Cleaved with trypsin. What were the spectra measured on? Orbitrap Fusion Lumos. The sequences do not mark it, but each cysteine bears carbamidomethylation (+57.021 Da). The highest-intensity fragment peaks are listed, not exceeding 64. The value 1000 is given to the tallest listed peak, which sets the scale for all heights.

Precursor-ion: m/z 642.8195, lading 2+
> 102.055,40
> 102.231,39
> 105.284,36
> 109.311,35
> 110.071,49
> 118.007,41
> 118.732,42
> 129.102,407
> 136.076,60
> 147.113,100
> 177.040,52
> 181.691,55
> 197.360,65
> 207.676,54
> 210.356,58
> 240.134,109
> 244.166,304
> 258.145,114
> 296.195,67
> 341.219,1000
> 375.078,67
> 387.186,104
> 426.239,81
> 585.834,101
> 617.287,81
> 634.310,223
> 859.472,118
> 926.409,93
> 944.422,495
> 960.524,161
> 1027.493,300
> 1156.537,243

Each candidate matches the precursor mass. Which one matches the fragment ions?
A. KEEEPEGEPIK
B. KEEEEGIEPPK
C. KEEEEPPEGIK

Option B, KEEEEGIEPPK. Series b and y, matched ions: 5 for A, 8 for B and 5 for C.

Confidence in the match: firm
Ions assigned: 102.055 is Imm-E, 129.102 is y1-H2O, 147.113 is y1, 240.134 is b2-H2O, 244.166 is y2, 258.145 is b2, 341.219 is y3, 387.186 is b3, 634.310 is precursor-NH3++, 926.409 is b8-H2O, 944.422 is b8, 1027.493 is y9, 1156.537 is y10